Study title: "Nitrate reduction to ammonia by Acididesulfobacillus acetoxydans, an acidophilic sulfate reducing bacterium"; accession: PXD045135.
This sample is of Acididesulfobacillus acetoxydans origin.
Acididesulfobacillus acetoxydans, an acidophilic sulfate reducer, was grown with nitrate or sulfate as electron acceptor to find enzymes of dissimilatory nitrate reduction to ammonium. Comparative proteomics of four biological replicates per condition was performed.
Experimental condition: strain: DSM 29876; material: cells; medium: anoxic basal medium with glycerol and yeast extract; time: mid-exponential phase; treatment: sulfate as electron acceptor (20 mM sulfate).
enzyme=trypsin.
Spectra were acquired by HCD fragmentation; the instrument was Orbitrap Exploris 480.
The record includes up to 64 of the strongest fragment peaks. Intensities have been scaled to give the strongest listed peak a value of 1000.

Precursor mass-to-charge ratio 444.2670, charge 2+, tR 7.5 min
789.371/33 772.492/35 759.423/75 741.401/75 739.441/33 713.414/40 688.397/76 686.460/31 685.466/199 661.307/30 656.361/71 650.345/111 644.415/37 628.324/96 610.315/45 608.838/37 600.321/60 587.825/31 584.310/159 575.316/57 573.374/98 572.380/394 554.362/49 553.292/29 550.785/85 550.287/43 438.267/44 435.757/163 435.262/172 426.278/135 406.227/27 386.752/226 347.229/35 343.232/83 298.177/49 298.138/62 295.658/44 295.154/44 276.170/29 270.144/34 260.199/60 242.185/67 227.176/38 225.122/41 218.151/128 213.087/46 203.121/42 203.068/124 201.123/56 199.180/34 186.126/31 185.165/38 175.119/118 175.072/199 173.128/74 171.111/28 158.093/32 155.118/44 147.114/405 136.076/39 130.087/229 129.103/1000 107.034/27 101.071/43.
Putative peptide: DSLKPSLK
Posterior probability: 65%
Competing matches: DSIKPSLK (30%)
I/L variants: identical fragment masses.
Ions assigned (top candidate):
mz,ion
129.103,y1-H2O
130.087,y1-NH3
147.114,y1
173.128,internal SL-CO
175.072,a2
201.123,internal SL
203.068,b2
242.185,y2-H2O
260.199,y2
298.138,b3-H2O
298.177,internal PSL
343.232,y6^2
347.229,y3
386.752,y7^2
426.278,y4-H2O
435.262,precursor-H2O^2
435.757,precursor-NH3^2
554.362,y5-H2O
572.380,y5
610.315,b6-H2O
628.324,b6
685.466,y6
741.401,b7
772.492,y7